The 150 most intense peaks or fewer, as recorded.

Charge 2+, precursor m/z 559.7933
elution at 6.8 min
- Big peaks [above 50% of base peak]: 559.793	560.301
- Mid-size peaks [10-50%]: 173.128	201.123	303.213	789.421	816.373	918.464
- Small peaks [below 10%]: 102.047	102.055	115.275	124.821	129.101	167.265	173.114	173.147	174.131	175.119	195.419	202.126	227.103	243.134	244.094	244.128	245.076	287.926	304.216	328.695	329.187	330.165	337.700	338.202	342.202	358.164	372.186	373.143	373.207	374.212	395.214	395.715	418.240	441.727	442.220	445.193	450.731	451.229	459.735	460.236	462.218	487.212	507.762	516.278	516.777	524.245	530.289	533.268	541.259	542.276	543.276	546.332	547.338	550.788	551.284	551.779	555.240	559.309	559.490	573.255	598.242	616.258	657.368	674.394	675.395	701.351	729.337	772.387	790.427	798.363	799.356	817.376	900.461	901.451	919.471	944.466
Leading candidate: SLEDQKDKR
Estimated probability: 0.99
Competing matches: none close
Elemental formula: C45H79N15O18
Precursor error: -0.6 ppm
Explained intensity: 79%
Backbone bonds with an ion: 8 of 8
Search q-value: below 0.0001
Species: Akkermansia muciniphila
Stretches of unproven order: none
Fragment assignments: 175.119 (y1), 303.213 (y2), 418.240 (y3), 546.332 (y4), 674.394 (y5), 337.700 (y5^2), 789.421 (y6), 395.214 (y6^2), 918.464 (y7), 459.735 (y7^2), 516.278 (y8^2), 201.123 (b2), 330.165 (b3), 445.193 (b4), 573.255 (b5), 701.351 (b6), 816.373 (b7), 944.466 (b8), 657.368 (y5-NH3), 328.695 (y5-H2O^2), 329.187 (y5-NH3^2), 772.387 (y6-NH3), 900.461 (y7-H2O), 450.731 (y7-H2O^2), 507.762 (y8-NH3^2), 555.240 (b5-H2O), 798.363 (b7-H2O), 173.128 (a2), 550.788 (parent-H2O^2), 551.284 (parent-NH3^2), 559.793 (parent^2), 243.134 (internal-LE), 244.094 (internal-DQ), 244.128 (internal-KD), 245.076 (internal-ED), 372.186 (internal-DQK), 487.212 (internal-DQKD), 102.055 (immonium E), 174.131 (a2 M+1), 202.126 (b2 M+1), 304.216 (y2 M+1), 338.202 (y5^2 M+1), 395.715 (y6^2 M+1), 451.229 (y7-H2O^2 M+1), 460.236 (y7^2 M+1), 516.777 (y8^2 M+1), 547.338 (y4 M+1), 675.395 (y5 M+1), 790.427 (y6 M+1), 817.376 (b7 M+1), 919.471 (y7 M+1)

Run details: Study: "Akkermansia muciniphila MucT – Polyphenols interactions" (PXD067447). The sample was sourced from Akkermansia muciniphila ATCC BAA-835. The sample: strain: MucT (ATCC BAA-835); material: cells; medium: basal medium; treatment: vehicle control; time: 12 h. The digesting enzyme was trypsin. For these measurements the instrument was Orbitrap Exploris 480 and fragmentation was done by HCD.